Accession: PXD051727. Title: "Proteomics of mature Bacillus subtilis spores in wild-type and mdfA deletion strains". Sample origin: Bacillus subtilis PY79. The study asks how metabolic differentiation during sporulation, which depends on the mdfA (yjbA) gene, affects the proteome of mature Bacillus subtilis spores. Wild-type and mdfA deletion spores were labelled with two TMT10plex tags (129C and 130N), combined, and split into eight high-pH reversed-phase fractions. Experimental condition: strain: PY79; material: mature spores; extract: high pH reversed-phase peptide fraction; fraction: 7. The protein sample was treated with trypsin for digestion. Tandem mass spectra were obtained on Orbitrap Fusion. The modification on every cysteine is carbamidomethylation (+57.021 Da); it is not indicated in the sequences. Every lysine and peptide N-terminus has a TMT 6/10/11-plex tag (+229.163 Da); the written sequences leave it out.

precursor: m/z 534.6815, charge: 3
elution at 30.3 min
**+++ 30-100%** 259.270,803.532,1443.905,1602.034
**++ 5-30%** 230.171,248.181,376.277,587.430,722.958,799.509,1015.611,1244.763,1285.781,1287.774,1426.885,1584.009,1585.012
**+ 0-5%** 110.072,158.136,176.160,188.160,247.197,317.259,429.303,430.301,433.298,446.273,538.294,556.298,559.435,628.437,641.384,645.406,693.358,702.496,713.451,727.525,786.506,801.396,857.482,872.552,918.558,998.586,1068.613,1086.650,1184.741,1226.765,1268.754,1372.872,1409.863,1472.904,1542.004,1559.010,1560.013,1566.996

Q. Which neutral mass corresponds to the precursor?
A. 1601.023 Da, from (m/z − 1.00728) × 3.

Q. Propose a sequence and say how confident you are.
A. KPN[Deamidated]SALRK
Probability correct: 0.98

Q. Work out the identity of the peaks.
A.
y1	376.277
y5	803.532
y6	918.558
y7	1015.611
b1	587.430
b3	799.509
b7	1226.765
y3-NH3	628.437
y5-NH3	786.506
y7-NH3	998.586
a1	559.435
parent	1602.034
whole tag	230.171